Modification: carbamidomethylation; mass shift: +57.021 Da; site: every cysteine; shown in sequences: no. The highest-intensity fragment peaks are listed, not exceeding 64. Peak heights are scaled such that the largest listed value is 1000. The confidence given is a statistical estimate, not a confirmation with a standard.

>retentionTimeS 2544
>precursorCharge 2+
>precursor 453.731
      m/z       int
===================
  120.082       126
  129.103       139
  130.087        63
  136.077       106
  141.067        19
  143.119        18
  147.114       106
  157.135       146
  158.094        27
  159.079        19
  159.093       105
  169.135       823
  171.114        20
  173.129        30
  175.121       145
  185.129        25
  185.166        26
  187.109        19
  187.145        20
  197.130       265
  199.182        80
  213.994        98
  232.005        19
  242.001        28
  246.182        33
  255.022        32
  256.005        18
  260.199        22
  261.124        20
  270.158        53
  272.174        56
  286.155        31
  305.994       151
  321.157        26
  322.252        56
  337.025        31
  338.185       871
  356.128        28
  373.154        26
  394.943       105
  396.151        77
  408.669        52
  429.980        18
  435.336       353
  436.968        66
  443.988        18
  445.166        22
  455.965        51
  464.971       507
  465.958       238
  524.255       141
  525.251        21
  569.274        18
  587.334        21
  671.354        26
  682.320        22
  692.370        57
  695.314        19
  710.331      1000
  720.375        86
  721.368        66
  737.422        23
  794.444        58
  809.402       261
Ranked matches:
- PVWADYR, 95%
Modifications: none
Formula: C43H59N11O11
Calculated mass: 905.4396 Da
Bonds covered: 5 of 6
Source protein: Small ribosomal subunit protein mS40 (MRPS18B, Q9Y676)
Precursor neutral mass: 905.447 Da
Order taken from the database: A4-D5
Fragment ions:
175.12: y1 +R
338.19: y2 +Y
524.26: y4 +AD
710.33: y5 +W
809.40: y6 +V
197.13: b2 +PV
569.27: b5 +WAD
158.09: y1-17
321.16: y2-17
169.14: a2
286.16: internal VW
373.15: internal WAD
136.08: imm Y
159.09: imm W

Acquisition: Organism: Homo sapiens. Protease: trypsin. Which fragmentation method? HCD.